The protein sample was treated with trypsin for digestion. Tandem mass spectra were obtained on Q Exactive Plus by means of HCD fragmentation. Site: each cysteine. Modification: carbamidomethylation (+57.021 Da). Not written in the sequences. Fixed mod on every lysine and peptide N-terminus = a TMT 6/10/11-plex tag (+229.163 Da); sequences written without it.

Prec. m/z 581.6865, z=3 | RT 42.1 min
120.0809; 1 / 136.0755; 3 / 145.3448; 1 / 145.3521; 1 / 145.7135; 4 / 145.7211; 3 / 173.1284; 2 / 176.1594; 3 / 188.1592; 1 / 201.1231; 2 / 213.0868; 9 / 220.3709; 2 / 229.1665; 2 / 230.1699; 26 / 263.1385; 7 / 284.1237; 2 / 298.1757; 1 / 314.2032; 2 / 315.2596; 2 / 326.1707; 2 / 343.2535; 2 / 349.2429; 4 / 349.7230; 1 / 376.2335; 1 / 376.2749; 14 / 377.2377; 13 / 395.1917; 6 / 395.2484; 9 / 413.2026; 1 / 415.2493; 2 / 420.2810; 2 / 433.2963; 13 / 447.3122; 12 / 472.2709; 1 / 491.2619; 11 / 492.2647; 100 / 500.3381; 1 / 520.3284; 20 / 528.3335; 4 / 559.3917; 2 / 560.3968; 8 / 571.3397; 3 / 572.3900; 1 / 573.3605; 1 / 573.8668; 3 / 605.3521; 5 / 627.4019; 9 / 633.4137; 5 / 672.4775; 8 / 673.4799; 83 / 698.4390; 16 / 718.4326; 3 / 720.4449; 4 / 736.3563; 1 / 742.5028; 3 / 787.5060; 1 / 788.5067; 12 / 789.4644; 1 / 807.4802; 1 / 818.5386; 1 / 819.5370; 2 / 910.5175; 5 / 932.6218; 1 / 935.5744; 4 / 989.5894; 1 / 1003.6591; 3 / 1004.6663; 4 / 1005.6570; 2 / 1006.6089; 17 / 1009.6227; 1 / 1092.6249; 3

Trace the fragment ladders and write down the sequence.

The 3+ precursor ion, m/z 581.6865, has neutral mass 1742.038 Da.

y series, read from the C-terminus, starting from water plus a proton (19.018):
y1 376.2749: +357.2571 = K(+229.16)
y2 433.2963: +57.0214 = G
y3 520.3284: +87.0321 = S
y4 633.4137: +113.0853 = L/I
y5 720.4449: +87.0312 = S
Between the last y ion and the whole peptide (MH+): 1022.60 = an unassigned stretch

From a start of one proton (1.007), the b ions read from the N-terminal end:
b2 415.2493: +414.2420 = a gap that may be A + N, or G + Q, after taking off the terminal +229.16 (this step gives no order)
b3 528.3335: +113.0842 = L/I
b4 627.4019: +99.0684 = V
b5 698.4390: +71.0371 = A
b7 910.5175: +212.0785 = a gap that may be D + P (this step gives no order)

Between the cleavages of b 910.5175 and y 720.4449, by the precursor mass: 113.09 = L/I

These singly charged ions give only part of the sequence: [gap 414.2420]LVA[gap 212.0785]LSLSGK. L = Leu or Ile.

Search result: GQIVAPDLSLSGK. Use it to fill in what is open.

414.2420: (tmt)-GQ, 414.243 by calculation
212.0785: PD, 212.080 by calculation
The peptide's calculated mass is 1742.034 Da.

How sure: 0.99
Matched peaks: tag ion 230.1699, y1 376.2749, b2 415.2493, y2 433.2963, a3 500.3381, y3 520.3284, b3 528.3335, b4 627.4019, y4 633.4137, b5 698.4390, y5 720.4449, b7 910.5175, b9-18 1092.6249